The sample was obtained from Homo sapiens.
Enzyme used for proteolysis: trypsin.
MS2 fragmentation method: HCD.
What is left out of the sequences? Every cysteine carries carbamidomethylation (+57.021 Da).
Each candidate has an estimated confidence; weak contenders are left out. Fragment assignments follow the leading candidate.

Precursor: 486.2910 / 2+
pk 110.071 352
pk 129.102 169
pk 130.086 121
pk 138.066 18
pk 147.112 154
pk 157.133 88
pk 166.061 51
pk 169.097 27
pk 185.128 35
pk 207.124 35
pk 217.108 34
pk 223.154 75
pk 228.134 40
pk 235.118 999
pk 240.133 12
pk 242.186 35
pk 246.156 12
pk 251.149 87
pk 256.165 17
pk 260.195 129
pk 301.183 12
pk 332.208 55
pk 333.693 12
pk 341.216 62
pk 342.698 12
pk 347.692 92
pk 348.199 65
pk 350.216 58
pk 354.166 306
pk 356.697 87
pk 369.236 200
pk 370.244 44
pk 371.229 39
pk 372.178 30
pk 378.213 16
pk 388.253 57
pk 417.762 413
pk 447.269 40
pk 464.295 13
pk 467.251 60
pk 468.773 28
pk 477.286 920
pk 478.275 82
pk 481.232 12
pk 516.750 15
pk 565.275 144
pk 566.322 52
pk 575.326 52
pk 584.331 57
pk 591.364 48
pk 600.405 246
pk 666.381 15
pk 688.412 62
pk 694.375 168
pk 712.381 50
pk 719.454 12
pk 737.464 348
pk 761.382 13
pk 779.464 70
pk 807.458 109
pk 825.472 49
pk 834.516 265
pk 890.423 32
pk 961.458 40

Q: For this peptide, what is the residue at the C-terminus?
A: Residue: lysine (K).

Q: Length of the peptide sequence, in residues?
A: It contains 8 residues.

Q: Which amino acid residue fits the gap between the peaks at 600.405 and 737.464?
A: The gap equals 137.059 and corresponds to histidine (H), which has a residue mass of 137.059.

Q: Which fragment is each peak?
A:
ion	m/z
imm H	110.071
y1-H2O	129.102
y1-NH3	130.086
y1	147.112
a2	207.124
b2-H2O	217.108
internal HI-CO	223.154
internal VQ	228.134
b2	235.118
y2-H2O	242.186
internal HI	251.149
y2	260.195
internal IVQ	341.216
b6-H2O^2	347.692
internal PHI	348.199
internal HIV	350.216
b3-H2O	354.166
b6^2	356.697
y6^2	369.236
y3-H2O	370.244
y3-NH3	371.229
b3	372.178
y3	388.253
y7^2	417.762
internal PHIV	447.269
b4-H2O	467.251
p-H2O^2	477.286
internal HIVQ	478.275
b5-H2O	566.322
internal PHIVQ	575.326
b5	584.331
y5	600.405
internal PHIVQL	688.412
b6-H2O	694.375
b6	712.381
y6	737.464
b7-H2O	807.458
b7	825.472
y7	834.516

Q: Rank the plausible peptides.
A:
1. HPHIVQLK - near certain

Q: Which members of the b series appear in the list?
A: b2, b3, b5, b6 and b7.

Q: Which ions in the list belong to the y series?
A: y1, y2, y3, y5, y6 and y7.

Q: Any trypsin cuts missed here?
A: It has none.